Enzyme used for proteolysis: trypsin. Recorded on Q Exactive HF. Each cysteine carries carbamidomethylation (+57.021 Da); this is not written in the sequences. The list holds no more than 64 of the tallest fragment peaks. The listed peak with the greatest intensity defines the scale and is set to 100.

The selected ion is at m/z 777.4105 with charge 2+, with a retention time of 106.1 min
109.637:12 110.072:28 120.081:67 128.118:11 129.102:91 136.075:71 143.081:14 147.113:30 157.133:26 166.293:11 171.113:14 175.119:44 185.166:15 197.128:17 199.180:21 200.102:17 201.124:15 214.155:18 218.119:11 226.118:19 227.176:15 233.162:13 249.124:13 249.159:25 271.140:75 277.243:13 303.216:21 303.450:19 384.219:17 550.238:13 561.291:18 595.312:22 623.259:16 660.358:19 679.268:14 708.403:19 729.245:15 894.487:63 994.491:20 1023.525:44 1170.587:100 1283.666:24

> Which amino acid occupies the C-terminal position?
Arginine (R)

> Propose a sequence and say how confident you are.
AAQIFEWLYEKR
Probability correct: 99%
Other candidates: none in contention

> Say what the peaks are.
120.08 is imm. F; 136.08 is imm. Y; 143.08 is b2; 175.12 is y1; 200.10 is internal AQ; 271.14 is b3; 303.22 is y2; 384.22 is b4; 595.31 is y4; 708.40 is y5; 894.49 is y6; 1023.53 is y7; 1170.59 is y8; 1283.67 is y9

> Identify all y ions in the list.
y1, y2, y4, y5, y6, y7, y8 and y9.